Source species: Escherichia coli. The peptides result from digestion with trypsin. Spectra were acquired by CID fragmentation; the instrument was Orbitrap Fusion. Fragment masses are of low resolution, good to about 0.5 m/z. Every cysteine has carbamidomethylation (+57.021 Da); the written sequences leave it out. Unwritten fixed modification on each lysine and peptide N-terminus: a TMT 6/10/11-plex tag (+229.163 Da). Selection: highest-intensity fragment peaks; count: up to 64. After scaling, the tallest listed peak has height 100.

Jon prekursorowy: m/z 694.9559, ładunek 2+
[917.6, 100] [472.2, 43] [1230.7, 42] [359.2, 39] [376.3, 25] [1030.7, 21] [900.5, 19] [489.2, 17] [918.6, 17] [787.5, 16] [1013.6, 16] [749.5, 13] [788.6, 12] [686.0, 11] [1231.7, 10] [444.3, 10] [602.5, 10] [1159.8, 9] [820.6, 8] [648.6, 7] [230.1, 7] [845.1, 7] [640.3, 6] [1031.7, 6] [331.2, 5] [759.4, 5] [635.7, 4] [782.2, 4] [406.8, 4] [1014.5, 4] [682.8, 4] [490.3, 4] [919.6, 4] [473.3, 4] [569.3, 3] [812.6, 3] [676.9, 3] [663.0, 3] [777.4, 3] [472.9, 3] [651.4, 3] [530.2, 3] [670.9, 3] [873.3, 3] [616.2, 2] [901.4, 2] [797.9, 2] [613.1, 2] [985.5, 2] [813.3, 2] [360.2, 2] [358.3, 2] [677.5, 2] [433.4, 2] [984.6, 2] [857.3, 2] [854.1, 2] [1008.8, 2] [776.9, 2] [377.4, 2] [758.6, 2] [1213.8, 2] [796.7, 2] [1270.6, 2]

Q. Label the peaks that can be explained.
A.
  917.6 y6
  472.2 b2
  359.2 b1
  376.3 y1
  1030.7 y7
  900.5 b6
  489.2 y2
  918.6 y6 isotope
  787.5 b5
  1013.6 b7
  749.5 y4
  686.0 parent-H2O 2+
  444.3 a2
  602.5 y3
  820.6 y5
  640.3 b4
  1031.7 y7 isotope
  331.2 a1
  759.4 a5
  1014.5 b7 isotope
  490.3 y2 isotope
  569.3 b3
  901.4 b6 isotope
  360.2 b1 isotope
  358.3 y1-H2O
  377.4 y1 isotope

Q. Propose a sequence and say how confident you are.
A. ELPAFIIK - near certain

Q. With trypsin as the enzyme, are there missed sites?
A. No site was missed.